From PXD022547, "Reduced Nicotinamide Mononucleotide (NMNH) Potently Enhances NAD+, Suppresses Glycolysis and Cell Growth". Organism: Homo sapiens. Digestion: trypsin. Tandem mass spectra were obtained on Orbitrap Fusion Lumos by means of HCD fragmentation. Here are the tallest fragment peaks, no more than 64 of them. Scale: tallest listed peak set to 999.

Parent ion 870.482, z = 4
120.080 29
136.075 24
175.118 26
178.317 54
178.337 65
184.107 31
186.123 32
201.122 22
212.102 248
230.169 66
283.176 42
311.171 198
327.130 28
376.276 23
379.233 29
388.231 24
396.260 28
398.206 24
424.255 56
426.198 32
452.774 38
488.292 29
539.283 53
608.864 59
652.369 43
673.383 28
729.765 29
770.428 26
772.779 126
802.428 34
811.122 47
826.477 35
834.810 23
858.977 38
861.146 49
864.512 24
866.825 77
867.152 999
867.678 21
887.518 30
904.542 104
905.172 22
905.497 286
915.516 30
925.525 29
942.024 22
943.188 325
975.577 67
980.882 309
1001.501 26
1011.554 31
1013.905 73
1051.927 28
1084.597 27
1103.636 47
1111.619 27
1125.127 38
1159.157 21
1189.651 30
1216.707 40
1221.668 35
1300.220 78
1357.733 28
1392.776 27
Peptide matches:
#1 IDPNVLLDPADEK[TMT6plex]LLEEEIQAPTSSK[TMT6plex]R (prob. 0.99)
Mods: a TMT 6/10/11-plex tag on K13 and a TMT 6/10/11-plex tag on K26; Chemical formula: C147[13C]8H258N36[15N]2O51; Intensity explained: 81%; Backbone bonds with an ion: 19 of 26; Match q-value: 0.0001; Protein match: RNA polymerase II-associated factor 1 homolog (PAF1, Q8N7H5); Location: 94-120; Protein's organism: Homo sapiens; Order not shown by the fragments: I1-P3, P22-K26
Assigned peaks: 175.118 (y1); 184.107 (PN-CO internal); 201.122 (a2); 212.102 (PN internal); 230.169 (cleaved tag); 311.171 (PNV internal); 327.130 (DPN internal); 398.206 (QAPT internal); 424.255 (PNVL internal); 426.198 (DPNV internal); 452.774 (y6++); 488.292 (y7++); 539.283 (b5); 608.864 (y9++); 652.369 (b6); 673.383 (y10++); 729.765 (y15+++); 770.428 (PADEK[TMT6plex] internal); 772.779 (y16+++); 802.428 (y12++); 811.122 (y17+++); 834.810 (y18+++); 858.977 (y13++); 867.152 (y19+++); 887.518 (y6-NH3); 904.542 (y6); 905.497 (y20+++); 915.516 (y14++); 943.188 (y21+++); 975.577 (y7); 980.882 (y22+++); 1013.905 (y23+++); 1051.927 (y24+++); 1103.636 (y8); 1216.707 (y9); 1300.220 (y19++); 1357.733 (y20++)